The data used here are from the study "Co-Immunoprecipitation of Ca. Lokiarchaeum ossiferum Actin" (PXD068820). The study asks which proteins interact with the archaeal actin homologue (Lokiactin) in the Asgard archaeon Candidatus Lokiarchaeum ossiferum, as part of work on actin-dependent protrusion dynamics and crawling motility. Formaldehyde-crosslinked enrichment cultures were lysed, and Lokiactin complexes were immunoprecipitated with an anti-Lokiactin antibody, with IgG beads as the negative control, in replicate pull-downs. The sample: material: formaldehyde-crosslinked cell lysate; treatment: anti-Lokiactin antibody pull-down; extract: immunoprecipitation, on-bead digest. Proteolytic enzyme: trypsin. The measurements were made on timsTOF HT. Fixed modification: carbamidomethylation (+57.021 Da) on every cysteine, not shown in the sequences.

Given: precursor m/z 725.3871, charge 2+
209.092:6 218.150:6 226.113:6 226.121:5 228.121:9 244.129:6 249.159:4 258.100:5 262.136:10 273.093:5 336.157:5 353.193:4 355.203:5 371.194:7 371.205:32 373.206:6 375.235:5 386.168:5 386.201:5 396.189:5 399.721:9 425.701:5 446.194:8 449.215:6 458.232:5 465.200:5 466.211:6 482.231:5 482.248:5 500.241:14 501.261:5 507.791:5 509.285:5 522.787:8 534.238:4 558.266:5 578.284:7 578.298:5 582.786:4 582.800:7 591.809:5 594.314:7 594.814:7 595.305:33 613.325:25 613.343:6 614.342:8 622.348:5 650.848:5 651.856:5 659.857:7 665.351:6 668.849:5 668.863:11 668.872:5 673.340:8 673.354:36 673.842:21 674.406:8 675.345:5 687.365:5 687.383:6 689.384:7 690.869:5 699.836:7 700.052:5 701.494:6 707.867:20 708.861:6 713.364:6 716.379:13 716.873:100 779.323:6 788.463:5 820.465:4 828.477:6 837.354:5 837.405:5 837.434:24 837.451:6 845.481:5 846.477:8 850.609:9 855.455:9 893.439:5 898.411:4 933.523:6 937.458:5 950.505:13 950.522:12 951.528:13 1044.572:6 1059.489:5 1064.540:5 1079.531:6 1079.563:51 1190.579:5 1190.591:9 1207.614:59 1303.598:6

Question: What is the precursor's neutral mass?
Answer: (m/z − 1.00728) × 2 = 1448.760 Da.

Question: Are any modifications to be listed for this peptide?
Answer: No.

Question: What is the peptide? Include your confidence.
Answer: NKQEILEYGLDK
Certainty: near certain, 99%

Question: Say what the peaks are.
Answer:
716.87 precursor-NH3²⁺
1207.61 y10
1079.56 y9
595.31 y5
371.21 b3
613.33 b5
837.43 y7
500.24 b4
716.38 precursor-H2O²⁺
951.53 y8+i
950.52 y8
262.14 y2
1190.59 y10-NH3
855.46 b7
594.81 b10²⁺
578.28 y5-NH3
659.86 y11-NH3²⁺
244.13 y2-H2O
837.45 b7-H2O
355.20 b6-NH3²⁺
482.23 b4-H2O
226.12 b2-NH3
501.26 b8-NH3²⁺
386.20 internal-KQE
353.19 b3-H2O

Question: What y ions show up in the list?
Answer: y2, y5, y7, y8, y9 and y10.

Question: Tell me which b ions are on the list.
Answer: b3, b4, b5, b7 and b10.

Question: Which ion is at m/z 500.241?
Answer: The peak at m/z 500.241 comes from b4, that is, the first 4 residues (NKQE), charge 1+.

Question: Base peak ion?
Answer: Identity of m/z 716.873: precursor-NH3²⁺ - the whole peptide after loss of ammonia.